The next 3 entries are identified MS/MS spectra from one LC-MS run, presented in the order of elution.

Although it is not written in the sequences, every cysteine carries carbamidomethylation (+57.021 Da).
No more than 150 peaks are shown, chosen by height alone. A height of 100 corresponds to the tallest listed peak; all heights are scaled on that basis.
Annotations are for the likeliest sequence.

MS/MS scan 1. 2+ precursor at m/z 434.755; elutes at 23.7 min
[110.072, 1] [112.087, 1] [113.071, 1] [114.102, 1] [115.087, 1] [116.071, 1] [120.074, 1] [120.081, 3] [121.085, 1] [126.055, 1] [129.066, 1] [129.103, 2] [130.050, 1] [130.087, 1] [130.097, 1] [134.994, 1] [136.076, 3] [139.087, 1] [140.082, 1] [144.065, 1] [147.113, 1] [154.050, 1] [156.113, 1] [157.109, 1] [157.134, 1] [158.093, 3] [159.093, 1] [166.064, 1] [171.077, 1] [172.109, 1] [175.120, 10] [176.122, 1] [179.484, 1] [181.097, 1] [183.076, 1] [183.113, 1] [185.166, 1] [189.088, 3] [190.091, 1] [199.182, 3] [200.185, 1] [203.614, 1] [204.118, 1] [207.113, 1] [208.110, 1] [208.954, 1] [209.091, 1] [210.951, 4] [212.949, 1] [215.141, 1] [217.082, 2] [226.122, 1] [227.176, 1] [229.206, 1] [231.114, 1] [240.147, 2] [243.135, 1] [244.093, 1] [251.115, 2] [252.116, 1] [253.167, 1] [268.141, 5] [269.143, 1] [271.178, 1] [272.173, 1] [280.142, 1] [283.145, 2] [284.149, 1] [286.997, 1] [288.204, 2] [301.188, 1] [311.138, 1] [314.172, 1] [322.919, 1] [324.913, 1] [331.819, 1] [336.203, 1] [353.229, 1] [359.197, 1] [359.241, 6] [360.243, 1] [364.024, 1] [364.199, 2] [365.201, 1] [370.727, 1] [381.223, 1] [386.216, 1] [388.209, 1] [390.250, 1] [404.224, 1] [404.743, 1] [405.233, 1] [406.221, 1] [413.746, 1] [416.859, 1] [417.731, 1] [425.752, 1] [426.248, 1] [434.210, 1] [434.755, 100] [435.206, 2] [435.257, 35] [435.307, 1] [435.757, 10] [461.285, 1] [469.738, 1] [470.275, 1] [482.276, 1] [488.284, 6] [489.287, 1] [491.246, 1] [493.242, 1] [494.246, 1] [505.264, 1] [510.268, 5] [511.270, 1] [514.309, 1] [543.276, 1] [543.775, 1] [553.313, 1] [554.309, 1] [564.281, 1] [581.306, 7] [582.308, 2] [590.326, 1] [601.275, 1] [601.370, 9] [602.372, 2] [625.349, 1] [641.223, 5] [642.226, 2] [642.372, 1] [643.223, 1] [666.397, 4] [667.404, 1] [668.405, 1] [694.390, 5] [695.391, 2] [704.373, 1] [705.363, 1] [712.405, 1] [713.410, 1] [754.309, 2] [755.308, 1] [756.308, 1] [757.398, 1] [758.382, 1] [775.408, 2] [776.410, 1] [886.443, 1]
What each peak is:
- 112.087: Imm-R-NH3
- 157.109: y1-H2O
- 158.093: y1-NH3
- 175.120: y1
- 176.122: y1+i
- 215.141: internal LE-CO
- 240.147: a2
- 243.135: internal LE
- 251.115: b2-NH3
- 252.116: b2-NH3+i
- 268.141: b2
- 269.143: b2+i
- 271.178: y2-NH3
- 288.204: y2
- 301.188: y5²⁺
- 314.172: internal LEA
- 353.229: a3
- 359.241: y3
- 360.243: y3+i
- 364.199: b3-NH3
- 365.201: b3-NH3+i
- 370.727: y6-NH3²⁺
- 381.223: b3
- 425.752: p-H2O²⁺
- 434.755: p²⁺
- 435.257: p²⁺+i
- 435.757: p²⁺+2i
- 470.275: y4-H2O
- 482.276: a4
- 488.284: y4
- 489.287: y4+i
- 493.242: b4-NH3
- 494.246: b4-NH3+i
- 510.268: b4
- 511.270: b4+i
- 553.313: a5
- 564.281: b5-NH3
- 581.306: b5
- 582.308: b5+i
- 601.370: y5
- 602.372: y5+i
- 666.397: a6
- 667.404: a6+i
- 668.405: a6+2i
- 694.390: b6
- 695.391: b6+i
Candidates, best first:
1. [Gln->pyro-Glu]-QRLEALR | 99%
Chemical formula: C37H65N13O11 | Share of listed intensity explained: 76% | Cleavages seen: 5 of 6

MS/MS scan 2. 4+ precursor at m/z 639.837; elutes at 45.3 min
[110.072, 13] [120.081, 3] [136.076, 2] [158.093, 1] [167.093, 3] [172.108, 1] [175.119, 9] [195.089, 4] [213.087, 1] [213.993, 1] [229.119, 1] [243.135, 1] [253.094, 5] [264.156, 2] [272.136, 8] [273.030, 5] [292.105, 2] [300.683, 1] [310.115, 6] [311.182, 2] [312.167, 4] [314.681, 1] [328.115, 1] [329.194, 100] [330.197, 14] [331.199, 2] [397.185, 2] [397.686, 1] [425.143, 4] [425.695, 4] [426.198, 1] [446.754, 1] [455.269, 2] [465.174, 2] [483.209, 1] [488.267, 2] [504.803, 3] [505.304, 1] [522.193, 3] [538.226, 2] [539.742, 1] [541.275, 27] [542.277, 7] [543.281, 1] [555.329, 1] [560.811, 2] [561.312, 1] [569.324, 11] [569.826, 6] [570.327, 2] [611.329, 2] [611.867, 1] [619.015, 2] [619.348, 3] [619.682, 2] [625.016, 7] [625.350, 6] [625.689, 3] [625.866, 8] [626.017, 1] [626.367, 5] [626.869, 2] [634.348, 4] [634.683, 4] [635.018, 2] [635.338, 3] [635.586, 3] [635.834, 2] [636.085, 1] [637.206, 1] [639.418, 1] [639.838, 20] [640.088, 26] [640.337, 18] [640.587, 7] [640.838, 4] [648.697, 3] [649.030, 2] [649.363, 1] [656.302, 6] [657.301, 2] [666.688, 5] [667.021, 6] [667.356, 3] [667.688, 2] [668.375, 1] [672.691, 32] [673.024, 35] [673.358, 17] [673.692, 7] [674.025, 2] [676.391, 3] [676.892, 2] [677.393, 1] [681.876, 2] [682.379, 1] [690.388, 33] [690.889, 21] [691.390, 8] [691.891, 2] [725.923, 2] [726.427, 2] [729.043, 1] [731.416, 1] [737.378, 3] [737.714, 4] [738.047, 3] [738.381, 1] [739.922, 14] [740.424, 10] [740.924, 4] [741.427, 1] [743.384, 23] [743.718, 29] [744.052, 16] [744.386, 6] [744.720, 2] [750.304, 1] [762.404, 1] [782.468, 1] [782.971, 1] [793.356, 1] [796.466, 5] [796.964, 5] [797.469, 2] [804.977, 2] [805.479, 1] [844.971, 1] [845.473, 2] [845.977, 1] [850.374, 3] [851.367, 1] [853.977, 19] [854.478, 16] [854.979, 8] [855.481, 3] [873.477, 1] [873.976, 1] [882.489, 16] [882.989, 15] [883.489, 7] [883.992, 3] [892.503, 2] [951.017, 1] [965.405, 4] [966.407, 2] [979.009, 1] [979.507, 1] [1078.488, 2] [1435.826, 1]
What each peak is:
- 110.072: Imm-H
- 158.093: y1-NH3
- 167.093: internal GH-CO
- 175.119: y1
- 195.089: internal GH
- 213.087: internal DP
- 229.119: internal VE
- 243.135: internal EL
- 253.094: internal HD
- 264.156: b4²⁺
- 272.136: b2
- 310.115: internal DGH
- 311.182: y3-H2O
- 312.167: y3-NH3
- 314.681: b5²⁺
- 328.115: internal DPD
- 329.194: y3
- 330.197: y3+i
- 331.199: y3+2i
- 397.185: y7²⁺
- 397.686: y7²⁺+i
- 425.143: internal DGHD
- 425.695: y8²⁺
- 426.198: y8²⁺+i
- 446.754: b8-NH3²⁺
- 455.269: b8²⁺
- 465.174: internal HDPD
- 483.209: y9²⁺
- 504.803: b9²⁺
- 505.304: b9²⁺+i
- 541.275: y5
- 542.277: y5+i
- 543.281: y5+2i
- 560.811: b10-NH3²⁺
- 561.312: b10-NH3²⁺+i
- 569.324: b10²⁺
- 569.826: b10²⁺+i
- 570.327: b10²⁺+2i
- 611.329: b5-NH3
- 625.866: b11²⁺
- 626.367: b11²⁺+i
- 626.869: b11²⁺+2i
- 634.348: b17³⁺
- 634.683: b17³⁺+i
- 635.018: b17³⁺+2i
- 635.338: p-H2O⁴⁺
- 635.586: p-NH3⁴⁺
- 635.834: p-NH3⁴⁺+i
- 636.085: p-NH3⁴⁺+2i
- 639.838: p⁴⁺
- 640.088: p⁴⁺+i
- 640.337: p⁴⁺+2i
- 640.587: p⁴⁺+3i
- 656.302: y6
- 657.301: y6+i
- 672.691: b18³⁺
- 673.024: b18³⁺+i
- 673.358: b18³⁺+2i
- 673.692: b18³⁺+3i
- 681.876: b12-NH3²⁺
- 682.379: b12-NH3²⁺+i
- 690.388: b12²⁺
- 690.889: b12²⁺+i
- 691.390: b12²⁺+2i
- 691.891: b12²⁺+3i
- 731.416: b13-NH3²⁺
- 739.922: b13²⁺
- 740.424: b13²⁺+i
- 740.924: b13²⁺+2i
- 741.427: b13²⁺+3i
- 743.384: b20³⁺
- 743.718: b20³⁺+i
- 744.052: b20³⁺+2i
- 744.386: b20³⁺+3i
- 762.404: y21³⁺
- 793.356: y7
- 796.466: b14²⁺
- 796.964: b14²⁺+i
- 797.469: b14²⁺+2i
- 844.971: b15-H2O²⁺
- 845.473: b15-H2O²⁺+i
- 845.977: b15-H2O²⁺+2i
- 853.977: b15²⁺
- 854.478: b15²⁺+i
- 854.979: b15²⁺+2i
- 855.481: b15²⁺+3i
- 873.477: b16-H2O²⁺
- 873.976: b16-H2O²⁺+i
- 882.489: b16²⁺
- 882.989: b16²⁺+i
- 883.489: b16²⁺+2i
- 883.992: b16²⁺+3i
- 892.503: b8-NH3
- 951.017: b17²⁺
- 965.405: y9
- 966.407: y9+i
- 1078.488: y10
Candidates, best first:
1. RDVRTPLAVELEVLDGHDPDPGR | 99%
Chemical formula: C109H178N34O37 | Share of listed intensity explained: 86% | Cleavages seen: 16 of 22

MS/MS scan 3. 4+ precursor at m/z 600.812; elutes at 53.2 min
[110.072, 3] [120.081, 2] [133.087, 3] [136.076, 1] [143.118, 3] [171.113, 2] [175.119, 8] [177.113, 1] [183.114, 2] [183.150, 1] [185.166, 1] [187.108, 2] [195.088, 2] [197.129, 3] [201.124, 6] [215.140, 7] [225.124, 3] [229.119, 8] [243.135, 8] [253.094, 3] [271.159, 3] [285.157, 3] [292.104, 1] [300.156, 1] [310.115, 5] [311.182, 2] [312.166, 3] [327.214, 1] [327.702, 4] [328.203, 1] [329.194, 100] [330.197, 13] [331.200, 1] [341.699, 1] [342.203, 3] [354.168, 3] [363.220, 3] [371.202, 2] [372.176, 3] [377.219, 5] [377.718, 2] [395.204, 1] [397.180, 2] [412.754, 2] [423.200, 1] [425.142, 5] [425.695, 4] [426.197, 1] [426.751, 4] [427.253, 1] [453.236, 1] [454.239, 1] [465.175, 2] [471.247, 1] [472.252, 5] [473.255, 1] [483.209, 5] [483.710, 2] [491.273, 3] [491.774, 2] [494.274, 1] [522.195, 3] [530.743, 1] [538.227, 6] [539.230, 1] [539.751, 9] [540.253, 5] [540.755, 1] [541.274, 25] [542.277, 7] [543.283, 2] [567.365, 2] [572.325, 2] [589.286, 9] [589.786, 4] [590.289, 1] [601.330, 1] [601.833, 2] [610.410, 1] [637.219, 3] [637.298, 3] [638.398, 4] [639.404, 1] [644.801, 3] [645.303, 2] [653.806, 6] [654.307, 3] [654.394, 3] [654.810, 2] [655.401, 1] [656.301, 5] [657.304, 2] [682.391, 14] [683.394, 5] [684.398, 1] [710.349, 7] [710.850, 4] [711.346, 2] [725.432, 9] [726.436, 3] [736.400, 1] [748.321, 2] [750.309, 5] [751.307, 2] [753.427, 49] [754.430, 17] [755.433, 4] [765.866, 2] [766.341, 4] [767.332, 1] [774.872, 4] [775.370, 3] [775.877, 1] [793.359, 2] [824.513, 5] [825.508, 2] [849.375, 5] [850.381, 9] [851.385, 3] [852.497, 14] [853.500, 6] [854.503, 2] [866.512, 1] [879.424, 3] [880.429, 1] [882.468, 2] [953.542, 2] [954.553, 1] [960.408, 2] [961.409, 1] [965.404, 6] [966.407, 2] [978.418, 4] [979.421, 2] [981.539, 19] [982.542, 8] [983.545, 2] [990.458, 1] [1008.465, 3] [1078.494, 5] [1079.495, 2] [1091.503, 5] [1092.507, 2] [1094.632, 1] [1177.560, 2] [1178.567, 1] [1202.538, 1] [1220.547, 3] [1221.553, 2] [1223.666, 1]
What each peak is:
- 110.072: Imm-H
- 143.118: internal AV-CO
- 171.113: internal AV
- 175.119: y1
- 187.108: a2
- 195.088: internal GH
- 201.124: internal VE-CO
- 215.140: internal EL-CO
- 225.124: internal EL-H2O
- 229.119: internal VE
- 243.135: internal EL
- 253.094: internal HD
- 285.157: b5²⁺
- 300.156: internal AVE
- 310.115: internal DGH
- 311.182: y3-H2O
- 312.166: y3-NH3
- 329.194: y3
- 330.197: y3+i
- 331.200: y3+2i
- 341.699: b6²⁺
- 342.203: internal VEL
- 354.168: internal ELE-H2O
- 371.202: b3
- 372.176: internal ELE
- 377.219: b7²⁺
- 377.718: b7²⁺+i
- 397.180: y7²⁺
- 423.200: internal LDGH
- 425.142: internal DGHD
- 425.695: y8²⁺
- 426.197: y8²⁺+i
- 426.751: b8²⁺
- 427.253: b8²⁺+i
- 465.175: internal HDPD
- 471.247: internal VELE
- 472.252: b4
- 473.255: b4+i
- 483.209: y9²⁺
- 483.710: y9²⁺+i
- 491.273: b9²⁺
- 491.774: b9²⁺+i
- 530.743: y10-H2O²⁺
- 539.751: y10²⁺
- 540.253: y10²⁺+i
- 540.755: y10²⁺+2i
- 541.274: y5
- 542.277: y5+i
- 543.283: y5+2i
- 589.286: y11²⁺
- 589.786: y11²⁺+i
- 590.289: y11²⁺+2i
- 644.801: y12-H2O²⁺
- 645.303: y12-H2O²⁺+i
- 653.806: y12²⁺
- 654.307: y12²⁺+i
- 654.394: a6
- 654.810: y12²⁺+2i
- 655.401: a6+i
- 656.301: y6
- 657.304: y6+i
- 682.391: b6
- 683.394: b6+i
- 684.398: b6+2i
- 710.349: y13²⁺
- 710.850: y13²⁺+i
- 711.346: y13²⁺+2i
- 725.432: a7
- 726.436: a7+i
- 736.400: b7-NH3
- 753.427: b7
- 754.430: b7+i
- 755.433: b7+2i
- 765.866: y14-H2O²⁺
- 774.872: y14²⁺
- 775.370: y14²⁺+i
- 775.877: y14²⁺+2i
- 793.359: y7
- 850.381: y8
- 851.385: y8+i
- 852.497: b8
- 853.500: b8+i
- 854.503: b8+2i
- 953.542: a9
- 954.553: a9+i
- 965.404: y9
- 966.407: y9+i
- 981.539: b9
- 982.542: b9+i
- 983.545: b9+2i
- 1078.494: y10
- 1079.495: y10+i
- 1094.632: b10
- 1177.560: y11
- 1178.567: y11+i
- 1223.666: b11
Candidates, best first:
1. DVRTPLAVELEVLDGHDPDPGR | 99%
Chemical formula: C103H166N30O36 | Share of listed intensity explained: 82% | Cleavages seen: 17 of 21

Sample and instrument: Taxon: Homo sapiens. The protease used was trypsin. MS2 fragmentation method: HCD.